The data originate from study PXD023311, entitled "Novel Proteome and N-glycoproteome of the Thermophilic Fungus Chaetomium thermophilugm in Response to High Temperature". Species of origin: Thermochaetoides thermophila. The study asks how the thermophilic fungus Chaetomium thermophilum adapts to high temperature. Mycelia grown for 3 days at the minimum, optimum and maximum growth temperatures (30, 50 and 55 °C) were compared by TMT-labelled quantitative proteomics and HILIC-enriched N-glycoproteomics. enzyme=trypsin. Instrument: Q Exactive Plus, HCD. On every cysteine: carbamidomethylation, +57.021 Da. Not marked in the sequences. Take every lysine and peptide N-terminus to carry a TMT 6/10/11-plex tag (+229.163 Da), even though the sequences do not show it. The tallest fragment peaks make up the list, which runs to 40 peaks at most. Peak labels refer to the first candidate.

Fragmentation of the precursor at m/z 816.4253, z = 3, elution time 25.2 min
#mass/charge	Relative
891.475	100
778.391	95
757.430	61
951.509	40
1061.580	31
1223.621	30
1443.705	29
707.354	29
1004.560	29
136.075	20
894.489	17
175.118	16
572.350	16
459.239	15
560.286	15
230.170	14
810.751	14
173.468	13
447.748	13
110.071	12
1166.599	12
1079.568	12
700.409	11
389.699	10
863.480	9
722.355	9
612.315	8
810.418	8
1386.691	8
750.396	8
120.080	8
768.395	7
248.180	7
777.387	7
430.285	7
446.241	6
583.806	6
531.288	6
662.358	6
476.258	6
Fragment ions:
mz,ion
175.118,y1 +R
572.350,y5
700.409,y6 +Q
757.430,y7 +G
894.489,y8 +H
447.748,y8^2
951.509,y9 +G
476.258,y9^2
1079.568,y10 +Q
1166.599,y11 +S
583.806,y11^2
1223.621,y12 +G
612.315,y12^2
1386.691,y13 +Y
1443.705,y14 +G
722.355,y14^2
459.239,b2 +ND
560.286,b3 +T
707.354,b4 +F
778.391,b5 +A
891.475,b6 +L
1004.560,b7 +I
1061.580,b8 +G
750.396,a5
863.480,a6
810.418,p-H2O^3
810.751,p-NH3^3
110.071,imm(H)
120.080,imm(F)
136.075,imm(Y)
230.170,whole tag
Peptide call: NDTFALIGYGSQGHGQGLNLR - secure
Theoretical neutral mass: 2446.2556 Da | Precursor error: -0.6 ppm | Backbone bonds with an ion: 16 of 20 | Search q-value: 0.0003 | Protein match: Ketol-acid reductoisomerase, mitochondrial (CTHT_0051680, G0SDG3) | Location: 86-106 | Organism: Chaetomium thermophilum